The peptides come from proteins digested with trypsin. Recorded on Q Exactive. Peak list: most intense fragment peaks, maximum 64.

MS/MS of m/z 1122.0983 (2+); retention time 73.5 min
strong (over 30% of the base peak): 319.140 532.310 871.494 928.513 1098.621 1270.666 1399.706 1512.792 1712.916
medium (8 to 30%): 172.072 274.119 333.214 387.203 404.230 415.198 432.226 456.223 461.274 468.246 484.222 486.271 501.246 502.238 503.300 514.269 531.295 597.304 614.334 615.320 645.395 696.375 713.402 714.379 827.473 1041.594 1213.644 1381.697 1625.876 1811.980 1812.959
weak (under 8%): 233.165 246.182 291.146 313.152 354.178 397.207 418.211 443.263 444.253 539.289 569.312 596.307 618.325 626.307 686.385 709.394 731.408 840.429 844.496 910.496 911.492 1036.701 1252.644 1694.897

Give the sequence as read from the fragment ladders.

The precursor m/z of 1122.0983 at charge 2+ translates to a neutral mass of 2242.182 Da.

Reading from the C-terminal end, the y series starts at water plus a proton (19.018):
y2 246.182: +227.164 = a gap that fits K + V (order open)
y3 333.214: +87.032 = S
y4 461.274: +128.060 = Q
y5 532.310: +71.036 = A
y6 645.395: +113.085 = L/I
y8 871.494: +226.099 = a gap that fits E + P (order open)
y9 928.513: +57.019 = G
y10 1041.594: +113.081 = L/I
y11 1098.621: +57.027 = G
y12 1213.644: +115.023 = D
y13 1270.666: +57.022 = G
y14 1399.706: +129.040 = E
y15 1512.792: +113.086 = L/I
y16 1625.876: +113.084 = L/I
y17 1712.916: +87.040 = S
y18 1811.980: +99.064 = V
From the last y ion to the intact peptide (MH+): 431.21 = unidentified residues

With a proton (1.007) as the starting point, the b ladder from the N-terminus reads:
b2 172.072: +171.065 = a gap that fits G + N (order open)
b3 319.140: +147.068 = F
b4 432.226: +113.086 = L/I
b5 531.295: +99.069 = V
b6 618.325: +87.030 = S
b7 731.408: +113.083 = L/I
b8 844.496: +113.088 = L/I

Partial sequence: <171.065>FLVSLLEGDGLG<226.099>LAQS<227.164>. L is written for L/I.

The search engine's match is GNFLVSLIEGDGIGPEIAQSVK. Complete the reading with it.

GN accounts for the 171.065 gap (calc. 171.064).
PE accounts for the 226.099 gap (calc. 226.095).
VK accounts for the 227.164 gap (calc. 227.163).
The peptide's calculated mass is 2242.185 Da.

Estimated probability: 0.99
Matched peaks: y(2) 246.18, y(3) 333.21, y(4) 461.27, y(5) 532.31, y(6) 645.40, y(8) 871.49, y(9) 928.51, y(10) 1041.59, y(11) 1098.62, y(12) 1213.64, y(13) 1270.67, y(14) 1399.71, y(15) 1512.79, y(16) 1625.88, y(17) 1712.92, y(18) 1811.98, b(2) 172.07, b(3) 319.14, b(4) 432.23, b(5) 531.30, b(6) 618.33, b(7) 731.41, b(8) 844.50, y(4)-H2O 443.26, y(9)-H2O 910.50, y(9)-NH3 911.49, y(14)-H2O 1381.70, b(4)-NH3 415.20, b(5)-NH3 514.27, b(7)-H2O 713.40, b(7)-NH3 714.38, b(8)-NH3 827.47, a(3) 291.15, a(4) 404.23, a(5) 503.30, internal IGPE 397.21